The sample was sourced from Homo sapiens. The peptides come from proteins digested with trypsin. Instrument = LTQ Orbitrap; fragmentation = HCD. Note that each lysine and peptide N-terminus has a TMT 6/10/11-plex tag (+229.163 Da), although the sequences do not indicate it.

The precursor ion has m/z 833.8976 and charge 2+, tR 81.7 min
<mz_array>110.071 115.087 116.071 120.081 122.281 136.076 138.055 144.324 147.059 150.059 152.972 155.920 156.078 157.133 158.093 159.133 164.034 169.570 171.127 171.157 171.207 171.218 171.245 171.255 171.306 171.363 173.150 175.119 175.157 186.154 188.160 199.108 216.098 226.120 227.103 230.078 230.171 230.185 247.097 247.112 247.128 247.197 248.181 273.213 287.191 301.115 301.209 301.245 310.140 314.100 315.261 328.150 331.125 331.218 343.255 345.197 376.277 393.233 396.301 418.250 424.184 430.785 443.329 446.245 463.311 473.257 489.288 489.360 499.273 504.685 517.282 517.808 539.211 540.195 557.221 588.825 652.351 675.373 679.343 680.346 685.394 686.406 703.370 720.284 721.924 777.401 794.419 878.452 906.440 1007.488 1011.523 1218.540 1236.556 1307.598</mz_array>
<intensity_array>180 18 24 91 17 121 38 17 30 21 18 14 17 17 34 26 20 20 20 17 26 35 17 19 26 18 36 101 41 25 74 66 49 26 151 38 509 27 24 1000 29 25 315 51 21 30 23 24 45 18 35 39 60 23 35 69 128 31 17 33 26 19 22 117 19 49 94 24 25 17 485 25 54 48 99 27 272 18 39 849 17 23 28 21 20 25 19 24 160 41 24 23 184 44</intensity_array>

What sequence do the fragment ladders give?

The precursor's neutral mass is 1665.781 Da, given m/z 833.8976 and charge 2+.

b ladder from the N-terminus, baseline proton = 1.007:
b1 345.197: +344.190 = D with the terminal +229.16
b2 446.245: +101.048 = T
b3 517.282: +71.037 = A
b4 680.346: +163.064 = Y
b5 777.401: +97.055 = P
b6 906.440: +129.039 = E
b7 1007.488: +101.048 = T
b9 1236.556: +229.068 = possibly D + N (order not shown)
b10 1307.598: +71.042 = A
Difference between MH+ less water and the last b ion: 341.18 = residues not identified by this step

Combined: DTAYPET<229.068>A<341.18>. These steps give only the mass of each gap.

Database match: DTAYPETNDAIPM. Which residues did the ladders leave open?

The gap of 229.068 is ND, calculated 229.070.
The gap of 341.18 is IPM, calculated 341.177.
Its calculated mass is 1665.776 Da, and the precursor gives 1665.781.

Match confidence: 0.99
Peak assignments: 136.076 immonium Y, 150.059 y(1), 199.108 internal PE-28, 216.098 internal TN, 227.103 internal PE, 230.078 internal ND, 230.171 tag ion, 247.112 y(2), 301.115 internal NDA, 310.140 internal PET-18, 328.150 internal PET, 331.125 internal TND, 345.197 b(1), 418.250 a(2), 446.245 b(2), 489.288 a(3), 499.273 b(3)-18, 517.282 b(3), 557.221 internal PETND, 652.351 a(4), 680.346 b(4), 777.401 b(5), 878.452 a(6), 906.440 b(6), 1007.488 b(7), 1218.540 b(9)-18, 1236.556 b(9), 1307.598 b(10)